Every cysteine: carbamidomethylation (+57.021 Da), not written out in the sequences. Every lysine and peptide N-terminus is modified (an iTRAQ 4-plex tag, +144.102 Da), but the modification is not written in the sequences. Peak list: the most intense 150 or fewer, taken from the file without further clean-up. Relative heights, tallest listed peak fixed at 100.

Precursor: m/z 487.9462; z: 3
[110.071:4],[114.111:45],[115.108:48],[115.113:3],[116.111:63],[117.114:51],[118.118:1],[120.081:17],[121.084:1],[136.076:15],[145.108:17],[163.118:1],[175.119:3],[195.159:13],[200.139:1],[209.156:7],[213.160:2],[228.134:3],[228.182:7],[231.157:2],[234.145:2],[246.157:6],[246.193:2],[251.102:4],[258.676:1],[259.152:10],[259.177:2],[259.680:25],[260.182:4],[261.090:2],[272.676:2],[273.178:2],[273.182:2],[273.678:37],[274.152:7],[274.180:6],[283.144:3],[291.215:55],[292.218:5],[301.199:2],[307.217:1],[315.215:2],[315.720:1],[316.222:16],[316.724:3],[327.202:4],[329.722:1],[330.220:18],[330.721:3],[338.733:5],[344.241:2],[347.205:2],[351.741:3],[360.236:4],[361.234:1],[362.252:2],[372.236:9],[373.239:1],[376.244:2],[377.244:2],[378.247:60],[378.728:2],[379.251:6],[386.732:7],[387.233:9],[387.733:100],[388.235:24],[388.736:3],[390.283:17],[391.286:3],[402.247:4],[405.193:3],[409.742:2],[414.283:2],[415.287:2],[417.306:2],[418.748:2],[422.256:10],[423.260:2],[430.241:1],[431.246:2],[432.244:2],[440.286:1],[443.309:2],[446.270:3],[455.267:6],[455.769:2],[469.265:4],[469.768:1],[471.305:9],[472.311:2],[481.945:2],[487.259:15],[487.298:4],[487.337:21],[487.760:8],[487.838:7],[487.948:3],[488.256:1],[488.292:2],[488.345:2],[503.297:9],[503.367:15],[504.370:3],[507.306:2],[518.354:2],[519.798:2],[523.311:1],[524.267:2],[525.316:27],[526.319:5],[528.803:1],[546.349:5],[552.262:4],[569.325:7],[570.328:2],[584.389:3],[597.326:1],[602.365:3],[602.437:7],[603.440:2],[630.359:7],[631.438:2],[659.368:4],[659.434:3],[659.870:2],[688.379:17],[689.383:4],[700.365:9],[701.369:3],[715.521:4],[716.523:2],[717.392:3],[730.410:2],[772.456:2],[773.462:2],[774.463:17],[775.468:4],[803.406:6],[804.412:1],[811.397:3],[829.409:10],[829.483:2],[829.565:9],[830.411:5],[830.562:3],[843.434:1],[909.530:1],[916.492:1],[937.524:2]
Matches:
1) KELDYFSK - 99%
Mods: only the fixed ones
Mass error: -5.0 ppm
Share of listed intensity explained: 61%
Source protein: Phosphoglycerate kinase 2 (Pgk2, P09041)
Precursor neutral mass: 1460.817 Da
Identified fragments:
- reporter ion, 114.111
- reporter ion, 115.108
- reporter ion, 115.113
- reporter ion, 116.111
- reporter ion, 117.114
- reporter ion 13C, 118.118
- imm(F), 120.081
- imm(F) 13C, 121.084
- imm(Y), 136.076
- whole tag, 145.108
- b1++, 209.156
- b2++, 273.678
- b2++ 13C, 274.180
- y1, 291.215
- y1 13C, 292.218
- b3++, 330.220
- b3++ 13C, 330.721
- y2-H2O, 360.236
- y2, 378.247
- b4-H2O++, 378.728
- y2 13C, 379.251
- b4++, 387.733
- b4++ 13C, 388.235
- b4++ 13C2, 388.736
- b1, 417.306
- b5++, 469.265
- b5++ 13C, 469.768
- prec-H2O+++, 481.945
- prec+++, 487.948
- y3-H2O, 507.306
- a2, 518.354
- y3, 525.316
- y3 13C, 526.319
- b2, 546.349
- a3, 631.438
- b3, 659.434
- y4, 688.379
- y4 13C, 689.383
- b4, 774.463
- b4 13C, 775.468
- y5, 803.406
- y5 13C, 804.412
- a5, 909.530
- y6, 916.492
- b5, 937.524

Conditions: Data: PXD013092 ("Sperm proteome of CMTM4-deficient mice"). Taxon: Mus musculus. Sample details: material: sperm; itraq mix: Cmtm4 knockout and wild type. Proteolysis: trypsin. Tandem mass spectra were obtained on Q Exactive.